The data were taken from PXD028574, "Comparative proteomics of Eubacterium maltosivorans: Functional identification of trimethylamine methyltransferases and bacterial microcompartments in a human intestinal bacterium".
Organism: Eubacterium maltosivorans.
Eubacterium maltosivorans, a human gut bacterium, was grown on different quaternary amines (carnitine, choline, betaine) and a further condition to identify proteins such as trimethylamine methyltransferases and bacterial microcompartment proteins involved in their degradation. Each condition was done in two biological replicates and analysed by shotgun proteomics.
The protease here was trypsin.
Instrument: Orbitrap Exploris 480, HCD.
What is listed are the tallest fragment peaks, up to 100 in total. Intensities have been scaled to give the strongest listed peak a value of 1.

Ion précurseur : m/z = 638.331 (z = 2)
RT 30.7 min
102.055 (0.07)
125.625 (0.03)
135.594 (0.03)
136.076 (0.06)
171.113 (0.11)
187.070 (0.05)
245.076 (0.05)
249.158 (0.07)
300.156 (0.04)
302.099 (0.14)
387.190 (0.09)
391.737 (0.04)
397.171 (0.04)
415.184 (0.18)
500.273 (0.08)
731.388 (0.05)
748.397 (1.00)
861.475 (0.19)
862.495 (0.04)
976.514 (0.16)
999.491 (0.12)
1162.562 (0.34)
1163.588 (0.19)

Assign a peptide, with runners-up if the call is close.
IGEDLPFESLR
Posterior probability: 0.99
Other candidates: none

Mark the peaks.
748.397: y6 | 861.475: y7 +L | 976.514: y8 +D | 1162.562: y10 +GE | 171.113: b2 +IG | 300.156: b3 +E | 415.184: b4 +D | 397.171: b4-H2O | 387.190: a4 | 187.070: int(GE) | 245.076: int(ED) | 302.099: int(GED) | 102.055: immonium E

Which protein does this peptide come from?
4Fe-4S dicluster domain-containing protein (CPZ25_006590, A0A4P9C6H4), residues 265 to 275.